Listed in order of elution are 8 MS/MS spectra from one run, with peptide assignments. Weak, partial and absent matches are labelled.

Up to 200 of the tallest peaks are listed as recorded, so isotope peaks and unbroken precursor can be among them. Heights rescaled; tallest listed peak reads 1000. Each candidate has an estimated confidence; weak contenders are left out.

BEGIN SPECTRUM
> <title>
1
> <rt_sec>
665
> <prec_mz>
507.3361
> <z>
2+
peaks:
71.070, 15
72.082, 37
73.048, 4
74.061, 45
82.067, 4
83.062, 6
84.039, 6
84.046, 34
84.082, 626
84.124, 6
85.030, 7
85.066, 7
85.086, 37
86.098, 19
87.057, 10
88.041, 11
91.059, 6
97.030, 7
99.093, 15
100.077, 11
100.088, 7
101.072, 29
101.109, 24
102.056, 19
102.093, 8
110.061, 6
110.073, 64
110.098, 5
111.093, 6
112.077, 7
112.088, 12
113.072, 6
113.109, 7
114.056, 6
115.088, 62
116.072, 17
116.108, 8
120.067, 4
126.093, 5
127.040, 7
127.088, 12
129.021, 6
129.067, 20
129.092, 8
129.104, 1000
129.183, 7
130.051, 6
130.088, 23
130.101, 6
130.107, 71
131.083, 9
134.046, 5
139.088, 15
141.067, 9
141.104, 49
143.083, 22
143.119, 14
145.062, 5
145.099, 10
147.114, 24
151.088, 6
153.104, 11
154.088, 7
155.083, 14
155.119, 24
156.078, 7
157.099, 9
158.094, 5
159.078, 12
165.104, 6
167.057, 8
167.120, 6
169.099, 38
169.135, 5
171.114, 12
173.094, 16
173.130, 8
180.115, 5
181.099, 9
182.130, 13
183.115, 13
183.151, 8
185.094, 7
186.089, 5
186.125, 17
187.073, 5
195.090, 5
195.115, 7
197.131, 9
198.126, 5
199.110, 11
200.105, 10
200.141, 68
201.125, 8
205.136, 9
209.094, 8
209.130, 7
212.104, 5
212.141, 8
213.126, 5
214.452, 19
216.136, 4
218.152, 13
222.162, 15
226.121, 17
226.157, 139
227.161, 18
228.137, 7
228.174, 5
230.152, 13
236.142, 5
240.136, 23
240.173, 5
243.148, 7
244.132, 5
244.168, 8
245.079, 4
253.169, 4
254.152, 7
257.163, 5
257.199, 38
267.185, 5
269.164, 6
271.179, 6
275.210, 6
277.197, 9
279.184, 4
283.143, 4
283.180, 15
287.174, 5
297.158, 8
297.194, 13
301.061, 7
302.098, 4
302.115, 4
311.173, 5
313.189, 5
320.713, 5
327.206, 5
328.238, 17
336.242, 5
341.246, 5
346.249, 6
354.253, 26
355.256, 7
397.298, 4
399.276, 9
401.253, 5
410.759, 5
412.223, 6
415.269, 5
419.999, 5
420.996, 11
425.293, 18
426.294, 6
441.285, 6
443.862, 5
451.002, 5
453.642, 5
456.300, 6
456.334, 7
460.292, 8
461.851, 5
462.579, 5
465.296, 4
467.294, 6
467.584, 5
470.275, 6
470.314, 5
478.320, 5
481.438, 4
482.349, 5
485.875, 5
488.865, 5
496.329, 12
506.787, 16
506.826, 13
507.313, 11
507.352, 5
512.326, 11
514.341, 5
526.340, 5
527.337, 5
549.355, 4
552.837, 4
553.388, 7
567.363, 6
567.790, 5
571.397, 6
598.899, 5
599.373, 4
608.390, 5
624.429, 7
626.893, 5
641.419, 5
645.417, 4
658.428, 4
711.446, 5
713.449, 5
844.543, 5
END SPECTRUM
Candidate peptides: no confident match

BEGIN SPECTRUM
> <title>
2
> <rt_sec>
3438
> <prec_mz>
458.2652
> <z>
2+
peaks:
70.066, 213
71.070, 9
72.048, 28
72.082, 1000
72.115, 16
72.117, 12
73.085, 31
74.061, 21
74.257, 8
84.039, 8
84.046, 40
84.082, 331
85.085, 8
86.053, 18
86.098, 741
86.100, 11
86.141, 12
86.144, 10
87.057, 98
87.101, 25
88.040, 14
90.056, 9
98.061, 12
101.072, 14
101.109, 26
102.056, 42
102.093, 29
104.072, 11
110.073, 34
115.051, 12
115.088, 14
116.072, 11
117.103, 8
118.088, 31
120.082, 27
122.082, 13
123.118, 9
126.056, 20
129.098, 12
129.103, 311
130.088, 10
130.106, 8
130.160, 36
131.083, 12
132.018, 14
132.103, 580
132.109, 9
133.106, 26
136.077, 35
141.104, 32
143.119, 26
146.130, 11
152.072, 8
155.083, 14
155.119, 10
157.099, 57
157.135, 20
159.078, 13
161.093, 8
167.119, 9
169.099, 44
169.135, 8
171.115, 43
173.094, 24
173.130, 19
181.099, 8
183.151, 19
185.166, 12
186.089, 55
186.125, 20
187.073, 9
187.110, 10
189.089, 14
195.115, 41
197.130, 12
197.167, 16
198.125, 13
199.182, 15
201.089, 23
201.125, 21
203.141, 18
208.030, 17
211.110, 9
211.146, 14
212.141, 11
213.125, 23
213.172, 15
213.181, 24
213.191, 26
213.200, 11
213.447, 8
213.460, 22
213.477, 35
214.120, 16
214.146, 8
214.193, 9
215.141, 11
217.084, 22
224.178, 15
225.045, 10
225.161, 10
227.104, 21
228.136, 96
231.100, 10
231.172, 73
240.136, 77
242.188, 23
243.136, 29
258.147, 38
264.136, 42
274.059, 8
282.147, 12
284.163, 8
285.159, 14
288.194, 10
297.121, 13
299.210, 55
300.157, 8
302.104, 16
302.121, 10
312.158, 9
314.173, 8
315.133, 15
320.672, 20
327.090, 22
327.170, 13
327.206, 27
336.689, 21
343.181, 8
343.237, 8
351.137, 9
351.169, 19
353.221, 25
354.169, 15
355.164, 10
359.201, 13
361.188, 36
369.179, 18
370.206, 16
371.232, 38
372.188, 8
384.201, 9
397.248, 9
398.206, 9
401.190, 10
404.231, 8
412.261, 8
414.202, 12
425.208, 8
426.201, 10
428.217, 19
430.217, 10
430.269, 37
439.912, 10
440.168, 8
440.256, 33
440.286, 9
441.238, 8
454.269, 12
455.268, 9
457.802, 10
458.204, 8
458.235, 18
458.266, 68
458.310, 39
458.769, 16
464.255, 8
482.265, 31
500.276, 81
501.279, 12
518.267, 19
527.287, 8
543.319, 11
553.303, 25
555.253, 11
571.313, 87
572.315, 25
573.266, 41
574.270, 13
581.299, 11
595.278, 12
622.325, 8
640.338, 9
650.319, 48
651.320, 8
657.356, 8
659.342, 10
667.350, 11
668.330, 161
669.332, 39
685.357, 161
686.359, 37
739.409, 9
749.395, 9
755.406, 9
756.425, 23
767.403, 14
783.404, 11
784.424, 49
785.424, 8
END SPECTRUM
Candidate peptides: not identified

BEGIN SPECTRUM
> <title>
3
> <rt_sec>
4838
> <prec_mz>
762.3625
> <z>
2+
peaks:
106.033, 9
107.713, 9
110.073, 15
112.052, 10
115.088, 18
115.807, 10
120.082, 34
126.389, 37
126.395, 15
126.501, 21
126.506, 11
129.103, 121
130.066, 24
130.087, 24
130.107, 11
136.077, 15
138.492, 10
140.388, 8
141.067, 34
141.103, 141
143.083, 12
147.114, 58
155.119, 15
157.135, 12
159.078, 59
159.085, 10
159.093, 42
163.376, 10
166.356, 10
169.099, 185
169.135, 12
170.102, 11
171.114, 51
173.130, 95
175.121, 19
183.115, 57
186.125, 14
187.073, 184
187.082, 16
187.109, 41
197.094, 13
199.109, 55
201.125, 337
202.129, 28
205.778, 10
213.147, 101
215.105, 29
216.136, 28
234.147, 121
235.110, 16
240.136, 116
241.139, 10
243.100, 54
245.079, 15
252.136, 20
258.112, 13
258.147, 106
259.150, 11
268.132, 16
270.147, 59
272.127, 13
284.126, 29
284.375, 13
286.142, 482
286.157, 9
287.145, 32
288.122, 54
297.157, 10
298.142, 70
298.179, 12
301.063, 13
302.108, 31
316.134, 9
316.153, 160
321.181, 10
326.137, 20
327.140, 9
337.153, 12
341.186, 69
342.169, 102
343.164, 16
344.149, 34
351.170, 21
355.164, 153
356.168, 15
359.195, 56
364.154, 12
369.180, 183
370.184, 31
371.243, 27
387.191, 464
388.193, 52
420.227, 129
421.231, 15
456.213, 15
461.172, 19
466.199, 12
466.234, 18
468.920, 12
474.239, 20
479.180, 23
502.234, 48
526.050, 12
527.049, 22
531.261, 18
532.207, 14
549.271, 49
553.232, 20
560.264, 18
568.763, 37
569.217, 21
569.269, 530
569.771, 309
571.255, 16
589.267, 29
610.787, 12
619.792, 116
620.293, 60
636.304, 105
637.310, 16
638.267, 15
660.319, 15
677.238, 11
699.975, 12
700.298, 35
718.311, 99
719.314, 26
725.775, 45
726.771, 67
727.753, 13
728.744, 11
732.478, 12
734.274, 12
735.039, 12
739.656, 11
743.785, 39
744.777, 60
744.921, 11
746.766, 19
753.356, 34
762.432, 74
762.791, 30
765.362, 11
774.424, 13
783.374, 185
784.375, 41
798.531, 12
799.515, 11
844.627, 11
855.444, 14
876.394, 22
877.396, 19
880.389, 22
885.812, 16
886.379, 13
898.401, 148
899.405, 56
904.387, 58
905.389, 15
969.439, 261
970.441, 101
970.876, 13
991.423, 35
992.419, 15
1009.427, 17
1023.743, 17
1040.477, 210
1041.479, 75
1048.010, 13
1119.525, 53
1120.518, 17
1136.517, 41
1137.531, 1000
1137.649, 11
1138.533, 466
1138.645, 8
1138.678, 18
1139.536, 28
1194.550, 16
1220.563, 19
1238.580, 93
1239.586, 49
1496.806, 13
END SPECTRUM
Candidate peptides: none found

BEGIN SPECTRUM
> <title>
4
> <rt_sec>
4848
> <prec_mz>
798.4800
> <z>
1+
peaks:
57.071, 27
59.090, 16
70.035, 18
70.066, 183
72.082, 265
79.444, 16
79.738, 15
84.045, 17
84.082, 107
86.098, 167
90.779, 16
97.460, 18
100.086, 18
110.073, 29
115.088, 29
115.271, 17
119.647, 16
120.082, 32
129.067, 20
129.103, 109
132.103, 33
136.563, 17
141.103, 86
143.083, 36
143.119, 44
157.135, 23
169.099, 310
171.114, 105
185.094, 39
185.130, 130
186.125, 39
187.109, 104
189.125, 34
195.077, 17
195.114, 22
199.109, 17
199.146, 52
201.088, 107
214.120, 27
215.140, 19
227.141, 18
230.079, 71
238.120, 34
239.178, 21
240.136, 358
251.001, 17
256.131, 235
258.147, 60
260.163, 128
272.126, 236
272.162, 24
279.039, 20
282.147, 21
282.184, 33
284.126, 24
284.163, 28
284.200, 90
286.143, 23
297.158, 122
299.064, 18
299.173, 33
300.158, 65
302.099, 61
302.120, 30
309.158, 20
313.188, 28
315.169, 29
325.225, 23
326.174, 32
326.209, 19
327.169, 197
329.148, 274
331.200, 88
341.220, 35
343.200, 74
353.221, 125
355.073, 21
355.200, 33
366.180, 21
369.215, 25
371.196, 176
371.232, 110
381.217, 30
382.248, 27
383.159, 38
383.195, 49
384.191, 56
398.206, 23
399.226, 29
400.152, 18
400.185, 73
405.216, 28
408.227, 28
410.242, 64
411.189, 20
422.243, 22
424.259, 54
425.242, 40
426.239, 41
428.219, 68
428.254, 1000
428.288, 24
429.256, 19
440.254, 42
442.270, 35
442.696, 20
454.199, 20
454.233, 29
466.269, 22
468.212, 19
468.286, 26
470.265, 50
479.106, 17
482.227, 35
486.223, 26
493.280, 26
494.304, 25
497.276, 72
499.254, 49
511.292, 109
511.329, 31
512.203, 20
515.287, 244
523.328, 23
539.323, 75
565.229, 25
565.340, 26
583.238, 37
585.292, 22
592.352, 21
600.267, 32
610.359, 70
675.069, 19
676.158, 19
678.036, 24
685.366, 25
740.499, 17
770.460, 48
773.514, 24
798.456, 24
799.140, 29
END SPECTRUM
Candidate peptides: {"VSAIPAALG": 0.60, "LGSLPAAGL": 0.20, "GILSPAQL": 0.05}
Another sequence also explains some of the peaks.
Interpreted peaks (best match):
70.066,Imm-P
72.082,Imm-V
86.098,Imm-L/I
171.114,y2-H2O
187.109,b2
189.125,y2
240.136,PAA internal
258.147,b3
260.163,y3
272.162,SAI internal
282.184,AIP internal
313.188,y4-H2O
331.200,y4
353.221,b4-H2O
369.215,SAIP internal
371.232,b4
428.254,y5
429.256,y5 M+1
468.286,b5
511.329,a6
539.323,b6
592.352,b7-H2O
610.359,b7

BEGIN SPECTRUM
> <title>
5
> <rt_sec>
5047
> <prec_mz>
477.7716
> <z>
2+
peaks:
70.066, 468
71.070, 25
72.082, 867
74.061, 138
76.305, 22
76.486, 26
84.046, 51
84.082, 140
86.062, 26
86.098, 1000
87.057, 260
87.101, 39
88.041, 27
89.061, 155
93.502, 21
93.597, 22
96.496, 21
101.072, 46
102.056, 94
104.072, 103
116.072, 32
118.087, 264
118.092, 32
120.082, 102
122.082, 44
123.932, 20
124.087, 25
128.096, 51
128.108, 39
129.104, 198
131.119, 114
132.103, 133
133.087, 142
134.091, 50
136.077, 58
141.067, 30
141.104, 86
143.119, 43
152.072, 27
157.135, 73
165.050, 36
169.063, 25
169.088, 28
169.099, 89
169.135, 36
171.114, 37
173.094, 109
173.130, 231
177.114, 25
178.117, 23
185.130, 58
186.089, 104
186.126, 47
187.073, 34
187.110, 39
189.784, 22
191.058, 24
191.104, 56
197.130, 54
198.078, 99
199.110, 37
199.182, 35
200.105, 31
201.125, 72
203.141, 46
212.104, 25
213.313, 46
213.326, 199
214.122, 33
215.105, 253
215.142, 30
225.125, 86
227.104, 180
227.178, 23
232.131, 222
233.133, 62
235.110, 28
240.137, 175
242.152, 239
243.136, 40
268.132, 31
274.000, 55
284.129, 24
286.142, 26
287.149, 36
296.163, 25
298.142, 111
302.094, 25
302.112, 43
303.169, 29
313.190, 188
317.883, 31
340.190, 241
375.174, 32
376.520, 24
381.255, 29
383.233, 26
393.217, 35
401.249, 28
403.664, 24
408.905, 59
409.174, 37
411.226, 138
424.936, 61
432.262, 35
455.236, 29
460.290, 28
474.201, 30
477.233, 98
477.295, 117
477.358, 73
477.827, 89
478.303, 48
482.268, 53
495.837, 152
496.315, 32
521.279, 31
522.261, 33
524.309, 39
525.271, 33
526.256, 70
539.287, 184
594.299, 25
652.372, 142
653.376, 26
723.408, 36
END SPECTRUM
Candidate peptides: {"LQAPELANV": 0.90}
Interpreted peaks:
70.066,Imm-P
71.070,Imm-P M+1
72.082,Imm-V
84.046,Imm-E-H2O
86.098,Imm-L/I
87.057,Imm-N
87.101,Imm-L/I M+1
101.072,Imm-Q
102.056,Imm-E
118.087,y1
141.104,AP-CO internal
157.135,LA-CO internal
169.099,AP internal
185.130,LA internal
186.089,AN internal
199.110,PE-CO internal
200.105,QA internal
214.122,y2-H2O
215.105,y2-NH3
215.142,EL-CO internal
225.125,b2-NH3
227.104,PE internal
232.131,y2
233.133,y2 M+1
242.152,b2
243.136,EL internal
286.142,y3-NH3
296.163,b3-NH3
298.142,APE internal
303.169,y3
313.190,b3
340.190,PEL internal
393.217,b4-NH3
411.226,APEL internal
521.279,b5-H2O
522.261,b5-NH3
525.271,PELAN internal
539.287,b5
652.372,b6
653.376,b6 M+1
723.408,b7

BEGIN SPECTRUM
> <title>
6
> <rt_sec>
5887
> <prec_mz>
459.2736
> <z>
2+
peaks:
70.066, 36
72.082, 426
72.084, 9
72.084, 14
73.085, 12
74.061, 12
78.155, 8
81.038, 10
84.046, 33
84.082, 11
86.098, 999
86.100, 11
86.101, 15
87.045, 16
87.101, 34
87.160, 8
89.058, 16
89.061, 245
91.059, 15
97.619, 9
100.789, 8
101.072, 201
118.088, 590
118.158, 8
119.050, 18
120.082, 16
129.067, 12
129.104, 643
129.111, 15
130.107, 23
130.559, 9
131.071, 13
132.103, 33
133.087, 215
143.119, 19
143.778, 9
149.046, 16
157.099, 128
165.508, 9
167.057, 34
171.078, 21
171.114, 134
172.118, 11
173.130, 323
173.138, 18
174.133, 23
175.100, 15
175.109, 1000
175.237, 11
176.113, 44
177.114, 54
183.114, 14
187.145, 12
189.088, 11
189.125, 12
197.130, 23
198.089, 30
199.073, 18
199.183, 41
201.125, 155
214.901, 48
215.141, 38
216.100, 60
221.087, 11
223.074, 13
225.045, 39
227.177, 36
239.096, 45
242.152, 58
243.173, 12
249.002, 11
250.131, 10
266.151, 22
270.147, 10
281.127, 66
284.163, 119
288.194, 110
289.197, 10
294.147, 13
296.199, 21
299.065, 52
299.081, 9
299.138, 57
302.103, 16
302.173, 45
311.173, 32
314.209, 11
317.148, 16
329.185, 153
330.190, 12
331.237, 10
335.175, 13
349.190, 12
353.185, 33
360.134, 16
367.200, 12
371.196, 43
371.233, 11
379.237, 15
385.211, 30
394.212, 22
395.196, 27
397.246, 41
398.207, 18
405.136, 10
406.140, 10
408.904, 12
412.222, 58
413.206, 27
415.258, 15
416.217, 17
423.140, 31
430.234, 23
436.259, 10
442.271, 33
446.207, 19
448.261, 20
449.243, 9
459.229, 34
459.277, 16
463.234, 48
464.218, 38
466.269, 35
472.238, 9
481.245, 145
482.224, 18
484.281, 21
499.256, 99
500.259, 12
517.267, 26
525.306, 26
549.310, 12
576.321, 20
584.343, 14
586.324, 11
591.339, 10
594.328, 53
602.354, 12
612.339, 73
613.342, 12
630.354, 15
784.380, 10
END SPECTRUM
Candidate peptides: none found

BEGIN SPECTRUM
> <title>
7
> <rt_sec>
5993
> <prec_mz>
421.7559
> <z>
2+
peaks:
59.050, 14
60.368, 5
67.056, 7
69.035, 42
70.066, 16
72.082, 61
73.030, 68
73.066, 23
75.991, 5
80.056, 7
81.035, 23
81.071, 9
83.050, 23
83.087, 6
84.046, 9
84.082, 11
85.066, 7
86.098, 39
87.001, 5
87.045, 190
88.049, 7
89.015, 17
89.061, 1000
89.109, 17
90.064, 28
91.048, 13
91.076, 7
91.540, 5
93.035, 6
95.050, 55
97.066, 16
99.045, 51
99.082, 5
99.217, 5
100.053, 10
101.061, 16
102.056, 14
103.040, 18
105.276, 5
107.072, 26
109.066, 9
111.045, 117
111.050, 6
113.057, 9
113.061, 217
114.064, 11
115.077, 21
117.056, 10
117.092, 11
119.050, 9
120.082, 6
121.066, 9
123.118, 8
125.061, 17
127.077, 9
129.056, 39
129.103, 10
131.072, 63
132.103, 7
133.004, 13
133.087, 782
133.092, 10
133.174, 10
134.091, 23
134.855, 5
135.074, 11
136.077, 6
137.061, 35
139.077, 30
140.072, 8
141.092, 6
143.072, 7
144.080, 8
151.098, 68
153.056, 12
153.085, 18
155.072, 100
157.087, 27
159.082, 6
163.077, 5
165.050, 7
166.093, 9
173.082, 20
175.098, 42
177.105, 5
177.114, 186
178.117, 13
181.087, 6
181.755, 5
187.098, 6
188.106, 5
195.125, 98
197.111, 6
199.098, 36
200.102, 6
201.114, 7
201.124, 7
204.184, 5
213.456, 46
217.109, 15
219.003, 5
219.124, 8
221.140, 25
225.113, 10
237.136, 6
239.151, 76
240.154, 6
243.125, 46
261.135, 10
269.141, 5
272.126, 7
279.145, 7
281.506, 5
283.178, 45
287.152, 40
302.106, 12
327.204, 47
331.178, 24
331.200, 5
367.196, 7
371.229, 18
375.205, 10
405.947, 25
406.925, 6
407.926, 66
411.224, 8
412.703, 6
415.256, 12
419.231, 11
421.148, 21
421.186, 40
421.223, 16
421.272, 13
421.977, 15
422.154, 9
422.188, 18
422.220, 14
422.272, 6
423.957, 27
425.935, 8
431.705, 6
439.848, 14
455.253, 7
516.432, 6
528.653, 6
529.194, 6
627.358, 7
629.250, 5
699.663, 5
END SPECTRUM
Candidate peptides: none found

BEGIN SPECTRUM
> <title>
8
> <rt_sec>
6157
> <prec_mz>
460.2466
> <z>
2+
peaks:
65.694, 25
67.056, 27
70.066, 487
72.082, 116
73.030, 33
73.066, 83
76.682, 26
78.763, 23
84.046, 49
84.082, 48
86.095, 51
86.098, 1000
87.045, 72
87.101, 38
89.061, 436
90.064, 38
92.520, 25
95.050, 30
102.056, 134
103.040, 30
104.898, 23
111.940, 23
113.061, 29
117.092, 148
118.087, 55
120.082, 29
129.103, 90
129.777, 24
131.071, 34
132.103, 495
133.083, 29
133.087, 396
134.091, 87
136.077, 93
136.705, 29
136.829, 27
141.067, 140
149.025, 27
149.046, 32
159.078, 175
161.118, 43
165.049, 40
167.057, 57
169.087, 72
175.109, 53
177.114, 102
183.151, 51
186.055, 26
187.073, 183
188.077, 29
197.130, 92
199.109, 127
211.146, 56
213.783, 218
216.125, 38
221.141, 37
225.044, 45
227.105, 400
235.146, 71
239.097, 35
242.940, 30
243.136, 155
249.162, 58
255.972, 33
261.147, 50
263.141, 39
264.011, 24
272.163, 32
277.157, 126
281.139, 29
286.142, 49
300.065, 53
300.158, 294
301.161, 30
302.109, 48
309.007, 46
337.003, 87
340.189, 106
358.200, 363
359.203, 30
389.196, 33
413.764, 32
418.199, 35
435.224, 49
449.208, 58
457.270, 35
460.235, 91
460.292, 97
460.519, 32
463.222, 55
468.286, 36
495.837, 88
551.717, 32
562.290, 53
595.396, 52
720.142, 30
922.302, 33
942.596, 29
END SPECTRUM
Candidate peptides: {"GEIYVPEL": 0.95}
Interpreted peaks:
70.066,Imm-P
72.082,Imm-V
84.046,Imm-E-H2O
86.098,Imm-L/I
87.101,Imm-L/I M+1
102.056,Imm-E
132.103,y1
136.077,Imm-Y
159.078,a2
187.073,b2
188.077,b2 M+1
197.130,VP internal
199.109,PE-CO internal
227.105,PE internal
235.146,YV-CO internal
243.136,y2-H2O
249.162,IY-CO internal
261.147,y2
263.141,YV internal
272.163,a3
277.157,IY internal
300.158,b3
301.161,b3 M+1
340.189,y3-H2O
358.200,y3
359.203,y3 M+1
435.224,a4
457.270,y4
463.222,b4
562.290,b5

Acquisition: The biological material was derived from Homo sapiens. Sample details: strain: HAP1; material: cultured cells; extract: HLA class I immunopeptides (W6/32 immunoprecipitation). Which protease was used? None; the peptides were measured undigested. Instrument and fragmentation method: Q Exactive HF, HCD.